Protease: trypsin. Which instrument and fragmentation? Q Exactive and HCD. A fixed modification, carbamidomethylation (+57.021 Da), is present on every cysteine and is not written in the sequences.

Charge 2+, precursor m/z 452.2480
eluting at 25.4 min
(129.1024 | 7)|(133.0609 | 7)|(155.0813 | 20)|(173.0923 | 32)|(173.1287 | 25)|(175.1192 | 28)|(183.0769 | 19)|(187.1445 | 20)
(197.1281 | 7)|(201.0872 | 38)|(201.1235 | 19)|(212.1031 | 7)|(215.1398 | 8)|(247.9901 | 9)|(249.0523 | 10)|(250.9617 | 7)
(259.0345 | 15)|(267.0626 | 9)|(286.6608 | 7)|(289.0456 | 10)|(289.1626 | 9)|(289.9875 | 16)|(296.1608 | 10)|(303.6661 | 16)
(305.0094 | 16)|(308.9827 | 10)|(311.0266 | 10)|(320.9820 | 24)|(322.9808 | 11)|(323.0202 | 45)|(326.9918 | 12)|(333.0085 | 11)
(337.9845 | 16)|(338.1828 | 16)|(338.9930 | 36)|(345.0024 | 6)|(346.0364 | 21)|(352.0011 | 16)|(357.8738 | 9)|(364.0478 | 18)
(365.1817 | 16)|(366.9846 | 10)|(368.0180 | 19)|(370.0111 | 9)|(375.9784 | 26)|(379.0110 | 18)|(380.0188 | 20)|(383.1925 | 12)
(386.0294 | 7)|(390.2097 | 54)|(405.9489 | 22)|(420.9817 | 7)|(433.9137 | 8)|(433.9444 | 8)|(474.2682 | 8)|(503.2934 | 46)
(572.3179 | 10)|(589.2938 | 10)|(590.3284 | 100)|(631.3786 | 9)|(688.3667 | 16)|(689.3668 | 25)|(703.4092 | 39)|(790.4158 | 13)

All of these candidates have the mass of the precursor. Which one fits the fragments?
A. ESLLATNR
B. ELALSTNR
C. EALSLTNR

C. Looking at matched b and y ions, we get 3 for A, 4 for B and 7 for C.

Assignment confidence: 99%
Peak labels: 175.1192 y1, 289.1626 y2, 390.2097 y3, 503.2934 y4, 590.3284 y5, 703.4092 y6, 201.0872 b2, 572.3179 y5-H2O, 286.6608 y5-H2O^2, 183.0769 b2-H2O, 296.1608 b3-H2O, 383.1925 b4-H2O, 173.0923 a2